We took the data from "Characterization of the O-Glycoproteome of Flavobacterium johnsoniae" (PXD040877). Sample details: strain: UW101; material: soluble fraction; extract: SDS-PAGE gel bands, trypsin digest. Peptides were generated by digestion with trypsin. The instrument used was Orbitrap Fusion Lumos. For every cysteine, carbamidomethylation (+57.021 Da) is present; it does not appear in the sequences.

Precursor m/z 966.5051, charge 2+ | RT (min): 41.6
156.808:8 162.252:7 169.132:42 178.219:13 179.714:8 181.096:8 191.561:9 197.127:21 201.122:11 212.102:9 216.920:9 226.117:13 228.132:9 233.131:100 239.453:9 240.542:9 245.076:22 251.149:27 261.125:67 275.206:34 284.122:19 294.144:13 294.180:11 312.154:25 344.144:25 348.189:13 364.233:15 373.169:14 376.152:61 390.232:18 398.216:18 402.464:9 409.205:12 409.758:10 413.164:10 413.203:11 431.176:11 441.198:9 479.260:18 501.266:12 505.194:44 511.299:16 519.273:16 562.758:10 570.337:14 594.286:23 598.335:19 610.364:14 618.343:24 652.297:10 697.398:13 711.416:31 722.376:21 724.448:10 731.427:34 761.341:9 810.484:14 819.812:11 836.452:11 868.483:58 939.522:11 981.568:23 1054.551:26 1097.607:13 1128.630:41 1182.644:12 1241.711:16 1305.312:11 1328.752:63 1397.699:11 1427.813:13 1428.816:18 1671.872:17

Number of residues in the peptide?
A total of 16 residues.

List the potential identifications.
M[+15.9949]LDEVSLFLHLVEDKK (near certain)

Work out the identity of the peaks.
275.206 is y2, 390.232 is y3, 519.273 is y4, 618.343 is y5, 731.427 is y6, 868.483 is y7, 981.568 is y8, 1128.630 is y9, 1241.711 is y10, 1328.752 is y11, 1427.813 is y12, 1671.872 is y14, 836.452 is y14²⁺, 261.125 is b2, 376.152 is b3, 505.194 is b4, 501.266 is y4-H2O, 197.127 is b2-CH4SO, 312.154 is b3-CH4SO, 441.198 is b4-CH4SO, 233.131 is a2, 201.122 is internal-SL, 245.076 is internal-DE, 251.149 is internal-LH, 344.144 is internal-DEV, 348.189 is internal-SLF, 364.233 is internal-LHL, 373.169 is internal-EDK, 398.216 is internal-FLH, 431.176 is internal-DEVS, 479.260 is internal-HLVE, 511.299 is internal-LFLH, 1428.816 is y12 isotope

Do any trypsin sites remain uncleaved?
It contains 1, located after K15.

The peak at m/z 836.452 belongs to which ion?
m/z 836.452 corresponds to y14²⁺, i.e. the last 14 residues (DEVSLFLHLVEDKK), charge 2+.

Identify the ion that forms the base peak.
m/z 233.131 is labelled a2, which refers to the first 2 residues (ML), charge 1+, minus CO.